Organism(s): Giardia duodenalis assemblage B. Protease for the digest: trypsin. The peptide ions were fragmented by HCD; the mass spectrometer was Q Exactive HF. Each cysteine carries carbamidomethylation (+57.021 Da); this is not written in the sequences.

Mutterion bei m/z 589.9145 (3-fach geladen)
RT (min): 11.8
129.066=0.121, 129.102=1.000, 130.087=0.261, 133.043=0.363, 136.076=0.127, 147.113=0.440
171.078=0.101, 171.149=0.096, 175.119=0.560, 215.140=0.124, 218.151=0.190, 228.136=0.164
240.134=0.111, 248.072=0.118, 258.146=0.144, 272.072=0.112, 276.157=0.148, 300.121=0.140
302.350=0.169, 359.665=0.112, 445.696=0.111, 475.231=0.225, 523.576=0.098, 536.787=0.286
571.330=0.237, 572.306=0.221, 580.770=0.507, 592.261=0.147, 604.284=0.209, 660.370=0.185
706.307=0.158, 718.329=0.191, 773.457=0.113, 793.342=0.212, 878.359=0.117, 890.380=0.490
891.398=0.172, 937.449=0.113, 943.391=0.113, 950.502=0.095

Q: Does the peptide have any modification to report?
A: The answer is no.

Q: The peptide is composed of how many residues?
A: Residues: 15.

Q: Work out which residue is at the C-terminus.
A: It is lysine (K).

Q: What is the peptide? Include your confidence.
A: KSCVENCPSNSNDEK
How sure: very high, 99%

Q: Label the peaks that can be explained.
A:
y1 147.113
y2 276.157
y5 592.261
y6 706.307
y7 793.342
y8 890.380
y8²⁺ 445.696
b4 475.231
b5 604.284
b6 718.329
b6²⁺ 359.665
b7 878.359
y1-H2O 129.102
y1-NH3 130.087
y2-H2O 258.146
C(cam) immonium 133.043

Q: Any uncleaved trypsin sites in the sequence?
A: The sequence shows 1: after K1.